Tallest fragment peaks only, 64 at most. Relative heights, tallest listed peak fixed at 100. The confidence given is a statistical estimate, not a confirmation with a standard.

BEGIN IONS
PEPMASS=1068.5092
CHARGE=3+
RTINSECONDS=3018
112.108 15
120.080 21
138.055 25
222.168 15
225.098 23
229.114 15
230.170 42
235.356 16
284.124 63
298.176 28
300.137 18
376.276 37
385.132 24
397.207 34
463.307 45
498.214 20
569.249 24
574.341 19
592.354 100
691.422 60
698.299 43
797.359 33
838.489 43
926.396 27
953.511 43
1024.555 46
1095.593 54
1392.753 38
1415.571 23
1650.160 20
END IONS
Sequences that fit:
* SHC[Carbamidomethyl]IAEVENDEMPADLPSLAADFVESK[TMT6plex] (confident)
PTMs: carbamidomethylation on C3 and a TMT 6/10/11-plex tag on K27
Calculated monoisotopic mass: 3202.5001 Da
Precursor error: +1.8 ppm
Bond coverage: 17 of 26
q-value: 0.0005
Source protein: Albumin (ALB, P02768)
Residues: 311-337
Organism: Homo sapiens
Measured neutral mass: 3202.506 Da
Peak identities: y3 (592.35), PAD internal (284.12), y4 (691.42), y8 (1095.59), y7 (1024.56), y2 (463.31), y5 (838.49), b6 (698.30), y6 (953.51), whole tag (230.17), y11 (1392.75), y1 (376.28), PADL internal (397.21), b7 (797.36), LPS internal (298.18), b8 (926.40), b5 (569.25), b3 (385.13), b12 (1415.57), b2 (225.10), imm. F (120.08), b4 (498.21), y3-H2O (574.34), MPA internal (300.14)

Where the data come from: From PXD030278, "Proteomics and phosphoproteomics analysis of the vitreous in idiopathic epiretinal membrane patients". Derived from Homo sapiens. Experimental condition: material: vitreous humor. Digestion: trypsin. Acquired on Orbitrap Exploris 480 with HCD.